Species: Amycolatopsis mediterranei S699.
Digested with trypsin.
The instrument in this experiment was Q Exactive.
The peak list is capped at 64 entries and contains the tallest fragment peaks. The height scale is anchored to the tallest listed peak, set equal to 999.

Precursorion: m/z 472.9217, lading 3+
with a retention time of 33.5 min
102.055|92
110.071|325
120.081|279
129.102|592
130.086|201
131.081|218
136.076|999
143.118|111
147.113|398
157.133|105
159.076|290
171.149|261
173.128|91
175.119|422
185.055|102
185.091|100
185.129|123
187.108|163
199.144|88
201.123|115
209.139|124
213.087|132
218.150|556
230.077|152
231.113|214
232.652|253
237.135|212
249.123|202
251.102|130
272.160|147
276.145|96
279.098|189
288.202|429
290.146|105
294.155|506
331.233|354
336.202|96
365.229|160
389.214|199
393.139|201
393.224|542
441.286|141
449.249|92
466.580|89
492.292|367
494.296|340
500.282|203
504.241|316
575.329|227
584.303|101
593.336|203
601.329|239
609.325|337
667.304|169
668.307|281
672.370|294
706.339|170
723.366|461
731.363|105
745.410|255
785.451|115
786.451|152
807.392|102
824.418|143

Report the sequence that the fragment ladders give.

Converting the precursor at m/z 472.9217 (3+) to neutral mass gives 1415.743 Da.

y ladder, read from the C-terminal end, beginning with water plus a proton (19.018):
y1 147.113: +128.095 = K
y2 218.150: +71.037 = A
y3 331.233: +113.083 = L/I
y4 494.296: +163.063 = Y
y5 609.325: +115.029 = D
y6 723.366: +114.041 = N
y7 824.418: +101.052 = T
From the end of the y ladder to the whole peptide (MH+): 592.33 = an unresolved gap

With a proton (1.007) as the starting point, the b ladder from the N-terminus reads:
b(n) 294.155: +293.148 = a gap, perhaps H + R
b(n) 393.224: +99.069 = V
b(n) 492.292: +99.068 = V
b(n) 593.336: +101.044 = T

Result: [gap 293.148]VVTTNDYLAK, incomplete where a mass is shown. Any L could be I.

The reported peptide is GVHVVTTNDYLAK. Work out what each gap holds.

The gap of 293.148 is GVH, calculated 293.149.
Calculated mass 1415.741 Da; observed 1415.743 Da.

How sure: 99%
Fragment assignments: Imm-Y = 136.076, a2 = 129.102, y2 = 218.150, b4 = 393.224, b3 = 294.155, y6 = 723.366, y1 = 147.113, b5 = 492.292, y3 = 331.233, y4 = 494.296, y5 = 609.325, Imm-H = 110.071, int(VV-CO) = 171.149, b6-H2O = 575.329, int(VH) = 237.135, b6 = 593.336, y1-NH3 = 130.086, int(NDY) = 393.139, int(DY) = 279.098, y6-NH3 = 706.339, a4 = 365.229, int(ND) = 230.077, y7 = 824.418, int(DY-CO) = 251.102, int(VH-CO) = 209.139, int(LA) = 185.129, y2-NH3 = 201.123, int(LA-CO) = 157.133, y7-NH3 = 807.392, b3-H2O = 276.145, int(VHV) = 336.202, int(VV) = 199.144